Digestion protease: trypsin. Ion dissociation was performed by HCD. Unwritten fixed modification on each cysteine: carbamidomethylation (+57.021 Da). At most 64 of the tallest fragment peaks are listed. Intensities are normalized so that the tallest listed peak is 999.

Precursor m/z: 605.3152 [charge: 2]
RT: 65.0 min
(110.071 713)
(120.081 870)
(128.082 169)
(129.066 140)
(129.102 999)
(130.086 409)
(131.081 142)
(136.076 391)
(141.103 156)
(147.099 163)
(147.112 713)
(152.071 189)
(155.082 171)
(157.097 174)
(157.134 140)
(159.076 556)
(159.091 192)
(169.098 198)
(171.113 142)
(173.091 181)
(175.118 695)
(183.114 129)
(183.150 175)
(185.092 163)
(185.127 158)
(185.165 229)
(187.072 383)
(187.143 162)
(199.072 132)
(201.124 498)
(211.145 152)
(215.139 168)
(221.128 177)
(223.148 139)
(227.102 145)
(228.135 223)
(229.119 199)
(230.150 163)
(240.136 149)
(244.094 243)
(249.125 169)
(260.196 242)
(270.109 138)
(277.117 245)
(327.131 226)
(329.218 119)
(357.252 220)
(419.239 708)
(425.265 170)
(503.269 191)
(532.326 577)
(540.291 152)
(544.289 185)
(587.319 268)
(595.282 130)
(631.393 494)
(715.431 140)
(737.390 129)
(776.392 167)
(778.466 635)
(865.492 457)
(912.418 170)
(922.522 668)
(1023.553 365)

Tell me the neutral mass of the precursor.
The value is 1208.616 Da, the product of (m/z − 1.00728) and 2.

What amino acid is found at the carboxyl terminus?
Residue: arginine (R).

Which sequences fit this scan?
DATGSFVLPFR [almost certain, 99%]

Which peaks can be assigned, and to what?
175.118 (y1) | 419.239 (y3) | 532.326 (y4) | 631.393 (y5) | 778.466 (y6) | 865.492 (y7) | 922.522 (y8) | 1023.553 (y9) | 187.072 (b2) | 270.109 (b3-H2O) | 327.131 (b4-H2O) | 159.076 (a2) | 120.081 (imm. F)

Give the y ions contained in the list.
y1, y3, y4, y5, y6, y7, y8 and y9.

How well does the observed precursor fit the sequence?
theoretical_mz=605.3168; error=-2.6 ppm.

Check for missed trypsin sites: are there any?
None.

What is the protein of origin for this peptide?
Guanine nucleotide exchange factor C9orf72 homolog (C9orf72, Q6DFW0, Mus musculus), residues 286 to 296.